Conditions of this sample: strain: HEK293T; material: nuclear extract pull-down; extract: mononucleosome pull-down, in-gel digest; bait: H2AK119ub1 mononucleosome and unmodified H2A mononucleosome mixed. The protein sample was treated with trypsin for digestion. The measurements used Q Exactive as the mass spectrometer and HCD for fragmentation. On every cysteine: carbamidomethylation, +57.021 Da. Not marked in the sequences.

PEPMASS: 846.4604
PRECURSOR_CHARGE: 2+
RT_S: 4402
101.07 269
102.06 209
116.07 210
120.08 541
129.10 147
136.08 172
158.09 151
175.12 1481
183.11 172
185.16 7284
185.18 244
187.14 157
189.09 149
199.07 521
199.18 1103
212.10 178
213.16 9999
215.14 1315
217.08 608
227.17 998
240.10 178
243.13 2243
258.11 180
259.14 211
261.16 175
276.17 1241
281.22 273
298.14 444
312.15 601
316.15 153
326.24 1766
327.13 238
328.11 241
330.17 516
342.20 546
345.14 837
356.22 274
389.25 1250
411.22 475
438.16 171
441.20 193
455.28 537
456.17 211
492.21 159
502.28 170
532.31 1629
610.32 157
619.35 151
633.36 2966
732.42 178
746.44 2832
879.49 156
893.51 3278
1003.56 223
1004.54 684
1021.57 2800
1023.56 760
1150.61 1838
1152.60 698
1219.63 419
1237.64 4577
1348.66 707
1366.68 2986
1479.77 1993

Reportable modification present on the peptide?
Yes, list methylation on E11.

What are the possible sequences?
VLLESEQFLTE(+14.02)LTR, probability 90%

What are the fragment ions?
101.07	immonium Q
102.06	immonium E
120.08	immonium F
158.09	y1-NH3
175.12	y1
185.16	a2
187.14	int. LT-CO
189.09	int. ES-CO
199.07	int. ES-H2O
199.18	int. LL-CO
213.16	b2
215.14	int. LT
217.08	int. ES
227.17	int. LL
240.10	int. EQ-H2O
243.13	int. LE
258.11	int. EQ
259.14	y2-NH3
261.16	int. FL
276.17	y2
312.15	int. LES-H2O
326.24	b3
327.13	int. SEQ-H2O
330.17	int. LES
345.14	int. SEQ
356.22	int. LLE
389.25	y3
455.28	b4
492.21	int. SEQF
502.28	y8-H2O++
532.31	y4
610.32	y10-H2O++
633.36	y5
746.44	y6
893.51	y7
1003.56	y8-H2O
1004.54	y8-NH3
1021.57	y8
1150.61	y9
1219.63	y10-H2O
1237.64	y10
1348.66	y11-H2O
1366.68	y11
1479.77	y12

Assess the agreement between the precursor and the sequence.
Since the calculated m/z is 846.4644, the error works out to -4.7 ppm.

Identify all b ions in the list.
b2, b3 and b4.